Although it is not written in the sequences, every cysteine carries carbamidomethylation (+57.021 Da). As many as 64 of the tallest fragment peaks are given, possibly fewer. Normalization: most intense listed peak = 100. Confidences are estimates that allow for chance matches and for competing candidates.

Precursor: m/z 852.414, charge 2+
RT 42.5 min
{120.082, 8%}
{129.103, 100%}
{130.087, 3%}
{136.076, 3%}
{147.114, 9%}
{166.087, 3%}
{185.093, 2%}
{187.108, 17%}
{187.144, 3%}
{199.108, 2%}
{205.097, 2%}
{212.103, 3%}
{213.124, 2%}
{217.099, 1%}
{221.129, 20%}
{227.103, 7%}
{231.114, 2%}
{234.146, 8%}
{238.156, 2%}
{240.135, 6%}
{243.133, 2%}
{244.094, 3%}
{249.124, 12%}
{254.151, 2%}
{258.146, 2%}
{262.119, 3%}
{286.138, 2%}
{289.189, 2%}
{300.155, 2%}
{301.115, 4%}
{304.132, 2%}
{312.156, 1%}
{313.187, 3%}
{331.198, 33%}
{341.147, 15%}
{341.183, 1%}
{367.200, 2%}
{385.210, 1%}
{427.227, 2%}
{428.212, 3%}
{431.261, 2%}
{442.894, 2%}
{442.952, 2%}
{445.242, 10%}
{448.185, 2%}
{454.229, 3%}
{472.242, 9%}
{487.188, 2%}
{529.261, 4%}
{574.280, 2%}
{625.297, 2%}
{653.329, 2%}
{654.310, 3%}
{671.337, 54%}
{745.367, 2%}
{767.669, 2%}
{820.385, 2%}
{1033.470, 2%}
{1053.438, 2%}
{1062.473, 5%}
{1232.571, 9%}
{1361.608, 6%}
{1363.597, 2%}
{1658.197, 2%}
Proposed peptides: {"DVKEGIEFDPENPSK": 0.99}
PTMs: none
Molecular formula: C74H114N18O28
Explained intensity: 79%
Cleavages seen: 11 of 14
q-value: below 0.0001
Protein: Phospho-sugar mutase (pgcA, A0A0B7H150)
Observed mass: 1702.813 Da
What each peak is:
129.103: y1-H2O+
671.337: y6+
331.198: y3+
187.108: a2+
341.147: int PEN
445.242: y4+
147.114: y1+
1232.571: y11+
472.242: b4+
234.146: y2+
120.082: immonium F
227.103: int PE
240.135: int KE-H2O
1361.608: y12+
1062.473: y9+
529.261: b5+
313.187: y3-H2O+
130.087: y1-NH3+
454.229: b4-H2O+
244.094: int EN
428.212: y4-NH3+
654.310: y6-NH3+
212.103: int NP
300.155: int EGI
653.329: y6-H2O+
243.133: int IE
745.367: y13++
574.280: y5+
185.093: int PS
1033.470: b9+
199.108: int PE-CO
427.227: y4-H2O+
258.146: int KE

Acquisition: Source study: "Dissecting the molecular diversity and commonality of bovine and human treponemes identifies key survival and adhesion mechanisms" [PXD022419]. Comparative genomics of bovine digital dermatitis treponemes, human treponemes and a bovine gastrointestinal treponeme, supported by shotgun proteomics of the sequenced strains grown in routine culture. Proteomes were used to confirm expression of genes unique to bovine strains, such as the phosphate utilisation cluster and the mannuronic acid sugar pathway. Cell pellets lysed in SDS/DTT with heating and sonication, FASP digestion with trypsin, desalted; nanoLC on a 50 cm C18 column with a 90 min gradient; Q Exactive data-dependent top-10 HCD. Experimental condition: material: cell pellet. The protease here was trypsin. Spectrometer: Q Exactive.